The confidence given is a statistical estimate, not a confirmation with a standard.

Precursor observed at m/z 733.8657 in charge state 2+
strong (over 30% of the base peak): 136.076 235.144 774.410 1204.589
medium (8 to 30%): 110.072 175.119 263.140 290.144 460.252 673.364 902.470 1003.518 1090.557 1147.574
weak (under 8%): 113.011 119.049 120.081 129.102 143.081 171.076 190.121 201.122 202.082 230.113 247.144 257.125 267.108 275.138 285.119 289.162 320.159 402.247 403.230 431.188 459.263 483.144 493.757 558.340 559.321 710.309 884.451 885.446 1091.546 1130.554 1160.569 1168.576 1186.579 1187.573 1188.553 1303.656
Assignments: 136.08 = Y immonium | 175.12 = y1 | 202.08 = int(GGS) | 230.11 = int(TQ) | 235.14 = a2 | 263.14 = b2 | 289.16 = y2 | 320.16 = b3 | 402.25 = y3 | 459.26 = y4 | 493.76 = y9-NH3++ | 558.34 = y5 | 673.36 = y6 | 774.41 = y7 | 884.45 = y8-H2O | 885.45 = y8-NH3 | 902.47 = y8 | 1003.52 = y9 | 1090.56 = y10 | 1130.55 = y11-NH3 | 1147.57 = y11 | 1160.57 = b12-H2O | 1186.58 = y12-H2O | 1187.57 = y12-NH3 | 1204.59 = y12 | 1303.66 = y13
Proposed sequence: YVGGSTQTDVGINR
Estimated probability: 0.99
Mods: none | Formula: C61H99N19O23 | Calculated mass: 1465.7161 Da | Mass error: +0.5 ppm | Matched intensity: 82% | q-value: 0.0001 | Precursor neutral mass: 1465.717 Da

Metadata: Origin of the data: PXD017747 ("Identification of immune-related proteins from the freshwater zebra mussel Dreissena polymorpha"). Taxon: Dreissena polymorpha. For digestion, trypsin was used. MS/MS acquired on Q Exactive HF.